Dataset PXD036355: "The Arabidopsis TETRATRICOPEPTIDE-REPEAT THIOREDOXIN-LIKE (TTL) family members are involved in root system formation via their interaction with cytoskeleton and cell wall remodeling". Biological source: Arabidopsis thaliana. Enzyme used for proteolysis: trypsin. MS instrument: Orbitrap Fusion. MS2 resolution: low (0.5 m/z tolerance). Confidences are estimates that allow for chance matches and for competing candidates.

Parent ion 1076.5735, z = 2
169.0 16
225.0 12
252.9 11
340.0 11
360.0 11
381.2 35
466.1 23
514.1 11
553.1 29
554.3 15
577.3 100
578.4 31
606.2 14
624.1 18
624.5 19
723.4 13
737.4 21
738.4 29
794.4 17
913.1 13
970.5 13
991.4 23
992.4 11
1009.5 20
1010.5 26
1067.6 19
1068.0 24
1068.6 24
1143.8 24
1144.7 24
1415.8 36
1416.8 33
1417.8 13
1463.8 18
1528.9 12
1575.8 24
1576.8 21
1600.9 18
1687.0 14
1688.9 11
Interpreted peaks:
381.2: y3 +YAK
577.3: y5 +PV
1143.8: y11
1415.8: y14 +GSQ
1528.9: y15 +I
1687.0: y17 +SA
970.5: y19²⁺ +DH
466.1: b4
553.1: b5 +S
624.5: b6 +A
737.4: b7 +I
794.4: b8 +G
1009.5: b10 +SQ
1575.8: b16
1010.5: y20-H2O²⁺
606.2: b6-H2O
991.4: b10-H2O
1067.6: p-H2O²⁺
578.4: y5 isotope
1416.8: y14 isotope
1576.8: b16 isotope
Top candidate: NVDHSAIGSQPLTAALPVYAK (fairly confident, 90%)
PTMs: none
Calculated mass: 2151.1324 Da
Share of listed intensity explained: 65%
Cleavages seen: 9 of 20
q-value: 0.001
Measured neutral mass: 2151.132 Da
Order not shown by the fragments: N1-V2, D3-H4, S9-Q10, P11-L16, P17-V18, Y19-K21